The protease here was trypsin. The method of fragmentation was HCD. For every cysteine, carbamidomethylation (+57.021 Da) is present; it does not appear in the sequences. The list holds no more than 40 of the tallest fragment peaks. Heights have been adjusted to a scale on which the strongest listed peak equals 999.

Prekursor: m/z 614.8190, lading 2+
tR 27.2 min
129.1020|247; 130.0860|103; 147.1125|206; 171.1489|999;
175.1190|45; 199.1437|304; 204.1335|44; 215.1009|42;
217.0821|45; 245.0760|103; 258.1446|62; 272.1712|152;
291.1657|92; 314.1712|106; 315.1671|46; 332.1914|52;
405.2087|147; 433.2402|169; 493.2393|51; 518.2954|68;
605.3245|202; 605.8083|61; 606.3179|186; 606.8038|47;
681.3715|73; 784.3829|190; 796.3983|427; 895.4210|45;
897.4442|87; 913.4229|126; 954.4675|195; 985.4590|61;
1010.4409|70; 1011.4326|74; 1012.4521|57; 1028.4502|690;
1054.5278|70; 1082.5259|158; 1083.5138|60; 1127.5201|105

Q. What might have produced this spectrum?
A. RFYTIDTGQK
Match confidence: very high, 99%

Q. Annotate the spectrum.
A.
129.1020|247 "y1-H2O"; 130.0860|103 "y1-NH3"; 147.1125|206 "y1"; 171.1489|999 "unassigned";
175.1190|45 "unassigned"; 199.1437|304 "unassigned"; 204.1335|44 "unassigned"; 215.1009|42 "unassigned";
217.0821|45 "unassigned"; 245.0760|103 "unassigned"; 258.1446|62 "y2-NH3"; 272.1712|152 "unassigned";
291.1657|92 "unassigned"; 314.1712|106 "unassigned"; 315.1671|46 "y3-NH3"; 332.1914|52 "y3";
405.2087|147 "unassigned"; 433.2402|169 "y4"; 493.2393|51 "unassigned"; 518.2954|68 "unassigned";
605.3245|202 "unassigned"; 605.8083|61 "precursor-H2O^2"; 606.3179|186 "unassigned"; 606.8038|47 "unassigned";
681.3715|73 "b5"; 784.3829|190 "unassigned"; 796.3983|427 "b6"; 895.4210|45 "unassigned";
897.4442|87 "b7"; 913.4229|126 "unassigned"; 954.4675|195 "b8"; 985.4590|61 "unassigned";
1010.4409|70 "unassigned"; 1011.4326|74 "unassigned"; 1012.4521|57 "unassigned"; 1028.4502|690 "unassigned";
1054.5278|70 "y9-H2O"; 1082.5259|158 "b9"; 1083.5138|60 "unassigned"; 1127.5201|105 "unassigned"

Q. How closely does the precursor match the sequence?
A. Referenced to the computed m/z of 614.8197, the error is -1.1 ppm.

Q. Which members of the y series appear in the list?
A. y1, y3 and y4.

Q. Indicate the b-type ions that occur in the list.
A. b5, b6, b7, b8 and b9.